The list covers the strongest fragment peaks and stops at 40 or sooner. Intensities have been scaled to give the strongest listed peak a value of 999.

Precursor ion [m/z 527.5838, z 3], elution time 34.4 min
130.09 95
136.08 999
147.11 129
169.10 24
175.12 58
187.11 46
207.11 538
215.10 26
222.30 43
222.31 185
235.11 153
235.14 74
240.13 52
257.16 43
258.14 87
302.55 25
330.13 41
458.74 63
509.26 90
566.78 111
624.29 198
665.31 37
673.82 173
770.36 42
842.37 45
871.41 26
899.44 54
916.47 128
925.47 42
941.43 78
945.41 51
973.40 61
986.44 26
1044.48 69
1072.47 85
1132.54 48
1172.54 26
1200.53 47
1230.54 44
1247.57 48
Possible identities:
1) AYVDDTPREQMQK, 99%
Modified residues: none; Calculated mass: 1579.7301 Da; Precursor mass error: -0.3 ppm; Matched intensity: 76%; Cleavages seen: 6 of 12; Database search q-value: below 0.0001; From protein: glutamate--tRNA ligase (KK1_003859, A0A151SRX7); Observed mass: 1579.730 Da
Assigned peaks:
| m/z | ion |
|---|---|
| 147.11 | y1 |
| 916.47 | y7 |
| 458.74 | y7++ |
| 509.26 | y8++ |
| 1132.54 | y9 |
| 566.78 | y9++ |
| 1247.57 | y10 |
| 624.29 | y10++ |
| 673.82 | y11++ |
| 235.11 | b2 |
| 130.09 | y1-NH3 |
| 257.16 | y2-H2O |
| 258.14 | y2-NH3 |
| 899.44 | y7-NH3 |
| 1230.54 | y10-NH3 |
| 665.31 | y11-NH3++ |
| 207.11 | a2 |
| 187.11 | int. VD-CO |
| 215.10 | int. VD |
| 330.13 | int. VDD |
| 770.36 | int. PREQMQ |
| 136.08 | imm Y |

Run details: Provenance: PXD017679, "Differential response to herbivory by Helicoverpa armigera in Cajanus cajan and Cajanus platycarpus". Sample organism: Cajanus cajan. Conditions of this sample: material: leaf. The digest was prepared with trypsin. MS used: Q Exactive HF.